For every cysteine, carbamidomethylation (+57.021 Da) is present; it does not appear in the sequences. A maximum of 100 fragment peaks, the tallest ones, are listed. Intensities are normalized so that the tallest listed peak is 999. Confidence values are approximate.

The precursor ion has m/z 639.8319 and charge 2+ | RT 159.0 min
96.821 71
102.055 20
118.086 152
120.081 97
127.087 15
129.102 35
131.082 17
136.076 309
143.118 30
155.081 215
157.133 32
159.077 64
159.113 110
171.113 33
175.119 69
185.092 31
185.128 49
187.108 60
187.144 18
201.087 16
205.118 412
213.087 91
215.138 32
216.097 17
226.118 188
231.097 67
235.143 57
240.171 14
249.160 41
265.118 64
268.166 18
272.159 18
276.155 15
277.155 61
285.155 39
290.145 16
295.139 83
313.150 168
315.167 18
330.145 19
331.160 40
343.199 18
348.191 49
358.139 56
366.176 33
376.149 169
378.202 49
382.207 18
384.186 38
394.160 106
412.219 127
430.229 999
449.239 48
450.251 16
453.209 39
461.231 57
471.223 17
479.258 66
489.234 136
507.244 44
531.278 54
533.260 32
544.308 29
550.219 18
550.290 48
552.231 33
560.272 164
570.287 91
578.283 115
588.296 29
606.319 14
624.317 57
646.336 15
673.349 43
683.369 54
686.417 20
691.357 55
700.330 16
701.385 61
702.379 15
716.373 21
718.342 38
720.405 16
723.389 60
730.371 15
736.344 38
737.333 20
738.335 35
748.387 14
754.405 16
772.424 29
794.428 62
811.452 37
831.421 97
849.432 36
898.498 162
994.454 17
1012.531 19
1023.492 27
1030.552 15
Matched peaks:
ion	m/z
y1 +V	118.086
y2 +S	205.118
y3 +A	276.155
y5 +PG	430.229
y6 +T	531.278
y7 +G	588.296
y8 +L	701.385
y9 +A	772.424
b2 +ET	231.097
b3 +Y	394.160
b4 +L	507.244
b5 +A	578.283
b6 +L	691.357
b7 +G	748.387
b8 +T	849.432
y2-H2O	187.108
y4-H2O	315.167
y5-H2O	412.219
y7-H2O	570.287
y8-H2O	683.369
y9-H2O	754.405
y11-H2O	1030.552
b2-H2O	213.087
b3-H2O	376.149
b4-H2O	489.234
b5-H2O	560.272
b6-H2O	673.349
b7-H2O	730.371
b8-H2O	831.421
a1	102.055
a5	550.290
PG-CO internal	127.087
GT-CO internal	131.082
LG-CO internal	143.118
PG internal	155.081
LA-CO internal	157.133
GT internal	159.077
LG internal	171.113
LA internal	185.128
GAS internal	216.097
PGA internal	226.118
YL-CO internal	249.160
TY internal	265.118
LGT internal	272.159
YL internal	277.155
GTPG internal	313.150
ALGT internal	343.199
YLA internal	348.191
TYL internal	378.202
TYLA internal	449.239
Y immonium	136.076
Interpretation: ETYLALGTPGASV
How sure: 99%
PTMs: none
Chemical formula: C57H91N13O20
Matched intensity: 72%
Backbone bonds with an ion: 10 of 12
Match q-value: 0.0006
Neutral mass: 1277.649 Da
Peptide ends: one end was not made by the enzyme

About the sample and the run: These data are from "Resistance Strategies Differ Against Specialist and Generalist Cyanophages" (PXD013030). Experimental condition: organism: Synechococcus; treatment: uninfected. The proteins underwent trypsin digestion. Acquisition: HCD on Q Exactive.